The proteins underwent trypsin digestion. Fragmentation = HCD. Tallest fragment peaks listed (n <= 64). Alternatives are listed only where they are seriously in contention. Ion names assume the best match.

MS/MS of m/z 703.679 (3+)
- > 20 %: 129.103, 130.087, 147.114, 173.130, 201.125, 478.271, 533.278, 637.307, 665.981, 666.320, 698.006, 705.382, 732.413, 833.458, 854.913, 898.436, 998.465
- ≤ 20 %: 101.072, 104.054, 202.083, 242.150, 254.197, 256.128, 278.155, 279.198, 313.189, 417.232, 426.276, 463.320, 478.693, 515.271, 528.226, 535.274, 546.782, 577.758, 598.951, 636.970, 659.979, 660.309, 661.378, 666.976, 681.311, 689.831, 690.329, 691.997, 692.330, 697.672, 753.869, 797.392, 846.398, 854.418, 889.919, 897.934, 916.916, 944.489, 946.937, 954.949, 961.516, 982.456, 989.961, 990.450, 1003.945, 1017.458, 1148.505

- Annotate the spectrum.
    147.114 y1
  278.155 y2
  533.278 y5
  661.378 y6
  732.413 y7
  833.458 y8
  417.232 y8++
  961.516 y9
  546.782 y10++
  689.831 y13++
  753.869 y14++
  797.392 y15++
  854.418 y16++
  897.934 y17++
  954.949 y18++
  636.970 y18+++
  998.465 y19++
  665.981 y19+++
  201.125 b2
  846.398 b8
  1017.458 b10
  1148.505 b11
  129.103 y1-H2O
  130.087 y1-NH3
  515.271 y5-H2O
  944.489 y9-NH3
  681.311 y13-NH3++
  989.961 y19-NH3++
  173.130 a2
  697.672 precursor-H2O+++
  698.006 precursor-NH3+++
  202.083 internal SN
  256.128 internal PSA
  313.189 internal KPS
  101.072 Q immonium
  104.054 M immonium
  637.307 y18+++ 13C
  666.320 y19+++ 13C
  690.329 y13++ 13C
  898.436 y17++ 13C

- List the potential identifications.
  LSNSNSKDGNMQTAKPSAMK
Estimated confidence: very strong
Runners-up: none found